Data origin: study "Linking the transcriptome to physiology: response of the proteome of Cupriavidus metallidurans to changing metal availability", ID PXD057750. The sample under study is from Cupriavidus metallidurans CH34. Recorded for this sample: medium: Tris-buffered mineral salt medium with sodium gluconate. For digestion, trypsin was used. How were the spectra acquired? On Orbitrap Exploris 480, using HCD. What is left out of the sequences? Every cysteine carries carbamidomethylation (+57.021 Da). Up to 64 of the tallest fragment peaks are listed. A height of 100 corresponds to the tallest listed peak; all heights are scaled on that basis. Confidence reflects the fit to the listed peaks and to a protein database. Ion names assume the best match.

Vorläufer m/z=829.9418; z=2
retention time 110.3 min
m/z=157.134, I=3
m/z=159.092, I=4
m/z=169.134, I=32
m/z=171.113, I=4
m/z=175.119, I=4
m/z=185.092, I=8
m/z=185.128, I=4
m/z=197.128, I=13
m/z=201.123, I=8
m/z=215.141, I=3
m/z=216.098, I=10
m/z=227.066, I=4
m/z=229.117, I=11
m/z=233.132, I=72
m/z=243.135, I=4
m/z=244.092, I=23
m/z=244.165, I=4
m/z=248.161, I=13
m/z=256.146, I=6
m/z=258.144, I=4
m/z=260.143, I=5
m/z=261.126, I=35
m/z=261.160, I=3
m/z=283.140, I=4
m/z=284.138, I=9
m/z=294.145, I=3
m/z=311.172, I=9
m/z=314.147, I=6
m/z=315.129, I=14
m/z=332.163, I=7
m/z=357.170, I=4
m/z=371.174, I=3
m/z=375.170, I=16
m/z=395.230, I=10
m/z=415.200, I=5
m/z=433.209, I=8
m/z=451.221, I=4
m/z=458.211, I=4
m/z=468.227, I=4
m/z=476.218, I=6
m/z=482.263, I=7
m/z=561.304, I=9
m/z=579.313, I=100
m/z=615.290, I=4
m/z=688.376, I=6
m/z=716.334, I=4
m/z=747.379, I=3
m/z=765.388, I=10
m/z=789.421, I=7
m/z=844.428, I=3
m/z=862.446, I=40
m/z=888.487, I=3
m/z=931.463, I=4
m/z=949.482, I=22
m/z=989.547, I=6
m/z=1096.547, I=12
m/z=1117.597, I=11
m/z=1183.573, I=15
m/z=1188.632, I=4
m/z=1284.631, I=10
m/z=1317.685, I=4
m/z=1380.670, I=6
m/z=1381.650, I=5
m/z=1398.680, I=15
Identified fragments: y1 = 175.12, y6 = 688.38, y7 = 789.42, y8 = 888.49, y9 = 989.55, y11 = 1117.60, y12 = 1188.63, y13 = 1317.69, b2 = 229.12, a2 = 201.12
Call: DLLEAGATVTPFATPR
Confidence: fairly confident
Formula: C74H119N19O24 | Theoretical neutral mass: 1657.8675 Da | Error: +0.9 ppm | Intensity explained: 9% | From protein: Glycine--tRNA ligase beta subunit (glyS, Q1LR94) | Location: 42-57 | Taxon: Cupriavidus metallidurans
Apparently also in the isolation window: M(ox)LNTSFSPWPSFTK (2+, m/z 829.90): y2 = 248.16, b2 = 261.13, b3 = 375.17, y3 = 395.23, b4 = 476.22, y4 = 482.26, y5 = 579.31, y6 = 765.39, y7 = 862.45, y8 = 949.48, y9 = 1096.55, y10 = 1183.57, y11 = 1284.63